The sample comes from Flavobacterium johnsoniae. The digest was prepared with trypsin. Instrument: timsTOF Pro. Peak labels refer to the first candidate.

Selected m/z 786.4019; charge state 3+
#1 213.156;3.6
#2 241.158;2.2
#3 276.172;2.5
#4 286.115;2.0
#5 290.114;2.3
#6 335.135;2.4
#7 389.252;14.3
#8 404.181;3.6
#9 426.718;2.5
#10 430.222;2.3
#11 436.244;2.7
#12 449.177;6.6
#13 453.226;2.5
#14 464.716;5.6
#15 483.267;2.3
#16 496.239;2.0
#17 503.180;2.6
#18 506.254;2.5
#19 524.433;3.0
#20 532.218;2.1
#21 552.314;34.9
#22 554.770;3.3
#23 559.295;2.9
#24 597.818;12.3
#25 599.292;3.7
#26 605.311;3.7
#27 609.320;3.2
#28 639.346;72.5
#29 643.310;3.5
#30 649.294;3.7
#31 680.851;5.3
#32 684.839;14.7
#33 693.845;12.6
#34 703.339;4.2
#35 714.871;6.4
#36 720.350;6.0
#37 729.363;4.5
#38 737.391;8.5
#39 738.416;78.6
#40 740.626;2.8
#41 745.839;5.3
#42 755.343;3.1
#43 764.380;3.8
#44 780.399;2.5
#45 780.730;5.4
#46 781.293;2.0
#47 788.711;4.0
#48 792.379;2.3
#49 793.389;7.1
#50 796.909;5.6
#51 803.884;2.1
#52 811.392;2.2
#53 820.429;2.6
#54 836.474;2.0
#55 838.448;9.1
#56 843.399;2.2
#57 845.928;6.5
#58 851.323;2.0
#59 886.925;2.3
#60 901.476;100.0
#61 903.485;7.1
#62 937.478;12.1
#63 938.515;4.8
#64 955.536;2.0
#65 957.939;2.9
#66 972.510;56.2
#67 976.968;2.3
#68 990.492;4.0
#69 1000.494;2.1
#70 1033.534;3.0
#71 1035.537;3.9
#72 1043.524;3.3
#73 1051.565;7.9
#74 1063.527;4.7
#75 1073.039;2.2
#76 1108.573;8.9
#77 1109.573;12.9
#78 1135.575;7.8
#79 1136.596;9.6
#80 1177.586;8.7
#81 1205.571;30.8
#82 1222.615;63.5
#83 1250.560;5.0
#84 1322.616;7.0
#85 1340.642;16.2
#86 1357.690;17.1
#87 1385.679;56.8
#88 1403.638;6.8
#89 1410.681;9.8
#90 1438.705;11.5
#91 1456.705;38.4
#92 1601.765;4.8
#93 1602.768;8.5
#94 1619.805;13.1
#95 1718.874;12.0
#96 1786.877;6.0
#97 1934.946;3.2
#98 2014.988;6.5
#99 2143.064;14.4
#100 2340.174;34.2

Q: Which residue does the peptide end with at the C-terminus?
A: Arginine (R).

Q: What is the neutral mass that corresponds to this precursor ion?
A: 2356.184 Da = 3 × (m/z − 1.00728).

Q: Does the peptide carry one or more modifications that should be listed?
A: Negative.

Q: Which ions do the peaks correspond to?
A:
276.172 y2
389.252 y3
552.314 y4
639.346 y5
738.416 y6
901.476 y7
972.510 y8
1135.575 y9
2014.988 y18
2143.064 y19
737.391 b7
838.448 b8
1051.565 b10
1108.573 b11
1222.615 b12
1385.679 b13
1456.705 b14
1619.805 b15
1718.874 b16
559.295 y9-18^2
1403.638 y12-17
1063.527 y19-17^2
820.429 b8-18
1033.534 b10-18
1205.571 b12-17
684.839 b13-17^2
1438.705 b14-18
720.350 b14-17^2
1601.765 b15-18
1602.768 b15-17
1357.690 a13
780.399 parent-18^3
780.730 parent-17^3
286.115 int. NGN
335.135 int. GNY
449.177 int. NGNY

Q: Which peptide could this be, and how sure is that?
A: {"TLQASHVTVNGNYAYVSYITR": "99%"}

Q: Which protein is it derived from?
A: Uncharacterized conserved protein (SAMN05444388_11022, A0A1M5SJA8), residues 92 to 112.